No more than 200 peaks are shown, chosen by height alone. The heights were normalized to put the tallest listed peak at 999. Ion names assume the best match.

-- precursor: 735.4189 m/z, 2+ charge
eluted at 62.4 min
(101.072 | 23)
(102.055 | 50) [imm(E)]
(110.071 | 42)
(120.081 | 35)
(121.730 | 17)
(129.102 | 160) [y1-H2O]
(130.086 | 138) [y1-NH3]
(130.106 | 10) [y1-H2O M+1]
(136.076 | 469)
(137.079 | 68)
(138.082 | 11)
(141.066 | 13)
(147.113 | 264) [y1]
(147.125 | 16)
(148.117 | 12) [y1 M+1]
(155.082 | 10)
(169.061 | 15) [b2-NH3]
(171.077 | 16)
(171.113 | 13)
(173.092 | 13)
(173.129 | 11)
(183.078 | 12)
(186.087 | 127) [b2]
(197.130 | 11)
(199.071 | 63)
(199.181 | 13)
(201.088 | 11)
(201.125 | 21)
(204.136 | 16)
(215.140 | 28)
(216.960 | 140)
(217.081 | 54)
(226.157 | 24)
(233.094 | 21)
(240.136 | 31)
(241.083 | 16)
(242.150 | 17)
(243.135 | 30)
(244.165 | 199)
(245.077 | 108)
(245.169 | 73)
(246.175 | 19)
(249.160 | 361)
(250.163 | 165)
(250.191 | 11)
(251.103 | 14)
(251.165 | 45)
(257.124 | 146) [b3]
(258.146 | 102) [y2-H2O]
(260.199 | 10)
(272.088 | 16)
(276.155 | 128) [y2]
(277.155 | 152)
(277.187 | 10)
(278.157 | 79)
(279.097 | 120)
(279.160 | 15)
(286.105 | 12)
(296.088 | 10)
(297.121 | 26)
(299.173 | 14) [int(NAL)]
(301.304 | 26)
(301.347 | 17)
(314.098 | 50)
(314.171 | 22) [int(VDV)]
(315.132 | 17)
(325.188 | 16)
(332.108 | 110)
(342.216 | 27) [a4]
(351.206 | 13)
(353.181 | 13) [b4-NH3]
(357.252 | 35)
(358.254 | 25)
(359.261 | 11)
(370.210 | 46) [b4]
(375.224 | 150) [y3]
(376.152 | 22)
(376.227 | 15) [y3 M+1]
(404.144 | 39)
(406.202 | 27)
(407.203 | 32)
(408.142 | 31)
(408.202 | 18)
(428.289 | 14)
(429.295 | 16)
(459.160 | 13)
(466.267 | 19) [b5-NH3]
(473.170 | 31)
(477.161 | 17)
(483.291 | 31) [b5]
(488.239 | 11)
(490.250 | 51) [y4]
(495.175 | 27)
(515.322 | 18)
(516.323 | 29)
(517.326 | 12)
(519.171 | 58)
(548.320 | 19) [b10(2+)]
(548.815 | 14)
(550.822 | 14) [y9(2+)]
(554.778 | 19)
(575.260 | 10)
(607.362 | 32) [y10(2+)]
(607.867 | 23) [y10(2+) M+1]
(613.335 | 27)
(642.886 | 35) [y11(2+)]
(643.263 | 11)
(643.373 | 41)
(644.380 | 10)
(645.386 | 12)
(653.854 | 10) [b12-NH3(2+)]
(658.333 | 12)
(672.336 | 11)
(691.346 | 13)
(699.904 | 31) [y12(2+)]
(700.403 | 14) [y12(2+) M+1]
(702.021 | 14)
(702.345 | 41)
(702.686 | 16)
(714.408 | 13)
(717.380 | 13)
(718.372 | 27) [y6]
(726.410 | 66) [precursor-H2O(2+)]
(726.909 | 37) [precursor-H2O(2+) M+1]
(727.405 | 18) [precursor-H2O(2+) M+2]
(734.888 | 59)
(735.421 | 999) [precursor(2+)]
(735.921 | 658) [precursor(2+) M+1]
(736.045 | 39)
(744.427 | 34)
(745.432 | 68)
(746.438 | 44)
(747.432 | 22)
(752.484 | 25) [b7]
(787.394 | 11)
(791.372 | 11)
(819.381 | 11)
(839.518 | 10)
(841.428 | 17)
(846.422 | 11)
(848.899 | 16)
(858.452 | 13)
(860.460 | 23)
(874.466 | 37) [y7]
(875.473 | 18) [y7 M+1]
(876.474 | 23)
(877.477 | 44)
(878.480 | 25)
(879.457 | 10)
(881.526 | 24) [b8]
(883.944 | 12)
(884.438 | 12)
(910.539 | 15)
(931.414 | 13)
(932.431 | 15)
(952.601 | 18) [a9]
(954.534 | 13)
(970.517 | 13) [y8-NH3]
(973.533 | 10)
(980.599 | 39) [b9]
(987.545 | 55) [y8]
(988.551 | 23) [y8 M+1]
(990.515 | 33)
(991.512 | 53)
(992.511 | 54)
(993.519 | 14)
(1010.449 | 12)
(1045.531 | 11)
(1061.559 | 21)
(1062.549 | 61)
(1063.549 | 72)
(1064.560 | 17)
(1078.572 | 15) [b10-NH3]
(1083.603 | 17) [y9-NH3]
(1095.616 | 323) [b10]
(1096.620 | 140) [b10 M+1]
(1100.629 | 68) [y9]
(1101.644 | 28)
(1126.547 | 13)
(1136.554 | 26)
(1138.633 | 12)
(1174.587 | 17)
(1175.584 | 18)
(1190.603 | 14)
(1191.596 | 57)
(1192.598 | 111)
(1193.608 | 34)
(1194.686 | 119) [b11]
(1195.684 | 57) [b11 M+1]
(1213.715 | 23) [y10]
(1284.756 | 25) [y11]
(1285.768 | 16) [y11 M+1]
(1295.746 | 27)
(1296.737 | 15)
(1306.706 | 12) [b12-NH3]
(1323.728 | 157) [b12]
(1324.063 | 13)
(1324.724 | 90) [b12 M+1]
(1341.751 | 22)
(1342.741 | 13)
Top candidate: ANALLIREVDVEK (prob. 0.99)
PTMs: none; Theoretical neutral mass: 1468.8249 Da; Mass error: -1.2 ppm; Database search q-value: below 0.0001; Precursor neutral mass: 1468.823 Da; Order not fixed by the main ion series: none

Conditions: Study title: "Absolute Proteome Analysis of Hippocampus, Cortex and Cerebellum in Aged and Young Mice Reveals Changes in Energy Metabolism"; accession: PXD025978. This one is from Mus musculus. Sample details: strain: C57BL/10J; extract: SDS lysate, MED FASP LysC and trypsin digest. The sample was digested using trypsin. Instrument: Q Exactive HF; fragmentation: HCD.